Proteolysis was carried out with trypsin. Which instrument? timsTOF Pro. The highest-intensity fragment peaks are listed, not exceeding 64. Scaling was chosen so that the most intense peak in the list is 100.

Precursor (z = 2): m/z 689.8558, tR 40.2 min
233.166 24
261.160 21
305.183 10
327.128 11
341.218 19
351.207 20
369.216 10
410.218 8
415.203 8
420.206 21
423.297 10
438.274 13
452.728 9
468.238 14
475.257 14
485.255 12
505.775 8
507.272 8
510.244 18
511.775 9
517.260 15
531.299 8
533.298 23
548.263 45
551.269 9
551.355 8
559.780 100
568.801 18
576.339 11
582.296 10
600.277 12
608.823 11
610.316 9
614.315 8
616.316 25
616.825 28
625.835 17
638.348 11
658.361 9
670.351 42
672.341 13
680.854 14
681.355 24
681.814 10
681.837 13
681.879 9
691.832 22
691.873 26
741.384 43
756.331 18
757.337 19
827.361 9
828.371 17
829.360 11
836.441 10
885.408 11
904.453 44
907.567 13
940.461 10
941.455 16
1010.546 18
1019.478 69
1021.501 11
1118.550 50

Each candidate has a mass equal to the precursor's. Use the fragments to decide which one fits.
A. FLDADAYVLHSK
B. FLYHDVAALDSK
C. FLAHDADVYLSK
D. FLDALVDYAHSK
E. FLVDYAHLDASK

E fits best.

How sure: 99%
Fragment assignments: 559.78 = y10(2+); 1019.48 = y9; 1118.55 = y10; 904.45 = y8; 741.38 = y7; 670.35 = y6; 616.32 = y11(2+); 233.17 = a2; 533.30 = y5; 420.21 = y4; 261.16 = b2; 510.24 = y9(2+); 475.26 = b4; 680.85 = parent-H2O(2+); 485.26 = int(YAHL); 305.18 = y3; 551.27 = y10-NH3(2+); 452.73 = y8(2+)
Apparently also in the isolation window: GAPIVIAGGYGMGSK, 2+, precursor 689.36. Ions: 438.27 = b5; 551.36 = b6; 756.33 = y8; 940.46 = y10